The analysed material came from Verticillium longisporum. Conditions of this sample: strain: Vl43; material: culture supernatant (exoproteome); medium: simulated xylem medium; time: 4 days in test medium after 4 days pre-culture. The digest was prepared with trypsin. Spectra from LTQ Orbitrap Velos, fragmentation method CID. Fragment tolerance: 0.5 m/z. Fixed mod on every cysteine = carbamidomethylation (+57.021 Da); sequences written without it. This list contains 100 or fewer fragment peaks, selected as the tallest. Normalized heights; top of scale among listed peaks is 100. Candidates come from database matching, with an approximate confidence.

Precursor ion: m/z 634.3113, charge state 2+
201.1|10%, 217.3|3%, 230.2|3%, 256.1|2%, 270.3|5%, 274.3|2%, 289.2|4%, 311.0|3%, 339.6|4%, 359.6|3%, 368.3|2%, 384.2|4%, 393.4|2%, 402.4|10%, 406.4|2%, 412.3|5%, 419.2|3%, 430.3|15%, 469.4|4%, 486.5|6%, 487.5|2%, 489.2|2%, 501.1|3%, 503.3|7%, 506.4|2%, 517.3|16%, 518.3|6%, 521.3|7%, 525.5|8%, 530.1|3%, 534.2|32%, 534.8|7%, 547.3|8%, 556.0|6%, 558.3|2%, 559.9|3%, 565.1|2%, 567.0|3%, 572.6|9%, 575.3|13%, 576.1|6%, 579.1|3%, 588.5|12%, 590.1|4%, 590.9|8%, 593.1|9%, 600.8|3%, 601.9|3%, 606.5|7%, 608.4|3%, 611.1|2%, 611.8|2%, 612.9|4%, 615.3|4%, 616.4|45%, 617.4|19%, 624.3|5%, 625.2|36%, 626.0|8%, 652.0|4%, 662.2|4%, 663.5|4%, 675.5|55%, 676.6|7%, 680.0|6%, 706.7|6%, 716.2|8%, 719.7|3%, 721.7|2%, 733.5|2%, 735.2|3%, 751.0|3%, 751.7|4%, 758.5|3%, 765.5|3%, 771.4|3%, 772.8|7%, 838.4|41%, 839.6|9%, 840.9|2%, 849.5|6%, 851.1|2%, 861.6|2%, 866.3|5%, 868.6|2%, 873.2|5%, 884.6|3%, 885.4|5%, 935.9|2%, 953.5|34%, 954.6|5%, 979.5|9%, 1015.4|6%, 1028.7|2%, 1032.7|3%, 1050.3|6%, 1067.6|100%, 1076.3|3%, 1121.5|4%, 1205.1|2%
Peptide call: SLNDYSADLAAK (prob. 0.99)
Mods: none
Mass error: -0.9 ppm
Share of listed intensity explained: 54%
Cleavages seen: 10 of 11
Precursor neutral mass: 1266.608 Da
Order not fixed by the main ion series: none
Annotation: 201.1 b2, 289.2 y3, 402.4 y4, 412.3 b4-H2O, 430.3 b4, 517.3 y5, 518.3 y5 isotope, 534.2 y10^2, 575.3 b5-H2O, 588.5 y6, 590.9 y11^2, 593.1 b5, 625.2 precursor-H2O^2, 675.5 y7, 676.6 y7 isotope, 838.4 y8, 866.3 b8, 953.5 y9, 954.6 y9 isotope, 979.5 b9, 1067.6 y10, 1121.5 b11